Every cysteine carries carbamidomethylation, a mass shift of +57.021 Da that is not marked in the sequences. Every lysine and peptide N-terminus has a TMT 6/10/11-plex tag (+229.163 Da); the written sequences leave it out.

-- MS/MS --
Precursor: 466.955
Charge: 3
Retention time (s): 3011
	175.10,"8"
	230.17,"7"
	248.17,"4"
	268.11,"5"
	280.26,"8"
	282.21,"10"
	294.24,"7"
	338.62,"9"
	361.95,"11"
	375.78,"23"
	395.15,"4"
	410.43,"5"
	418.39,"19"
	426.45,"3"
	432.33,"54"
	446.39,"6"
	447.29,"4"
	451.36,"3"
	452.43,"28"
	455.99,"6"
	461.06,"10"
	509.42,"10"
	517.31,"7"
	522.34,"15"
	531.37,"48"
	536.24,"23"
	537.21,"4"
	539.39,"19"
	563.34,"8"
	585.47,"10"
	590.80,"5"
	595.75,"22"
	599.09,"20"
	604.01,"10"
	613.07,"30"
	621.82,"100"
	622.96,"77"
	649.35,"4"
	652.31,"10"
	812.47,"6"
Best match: KYLPTYR [confident]
Formula: C61[13C]8H109N13[15N]2O15
Monoisotopic mass: 1397.8437 Da
Share of listed intensity explained: 37%
Cleavages seen: 5 of 6
Protein: Myeloperoxidase (MPO, P05164)
Position in protein: 474-480
Protein's organism: Homo sapiens
Measured neutral mass: 1397.843 Da
Assignments: y1+ (175.10), y4+ (536.24), y5+ (649.35), y6+ (812.47), b1++ (294.24), b2++ (375.78), b3++ (432.33), b5++ (531.37), b6++ (613.07), b5-H2O++ (522.34), b6-H2O++ (604.01), p-H2O+++ (461.06), y4+ iso1 (537.21)

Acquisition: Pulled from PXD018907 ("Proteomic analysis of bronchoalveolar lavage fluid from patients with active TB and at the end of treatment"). Taxon: Homo sapiens. Exploratory study of the host proteome in bronchoalveolar lavage fluid supernatant from tuberculosis patients, comparing active pretreatment TB cases with clinically cured patients at the end of standard 6-month therapy (one of whom later relapsed). All ten patient samples were multiplexed in a single TMT 10-plex set and fractionated into 10 fractions before LC-MS. The sample: material: bronchoalveolar lavage fluid supernatant; mixed groups: active TB pretreatment and end of treatment in one TMT set; extract: albumin and IgG depleted, C18 StageTip fractionated peptides; fraction: fraction 8. For digestion, trypsin was used. Spectra were recorded on Orbitrap Fusion Lumos using CID fragmentation. Fragment masses are of low resolution, good to about 0.5 m/z.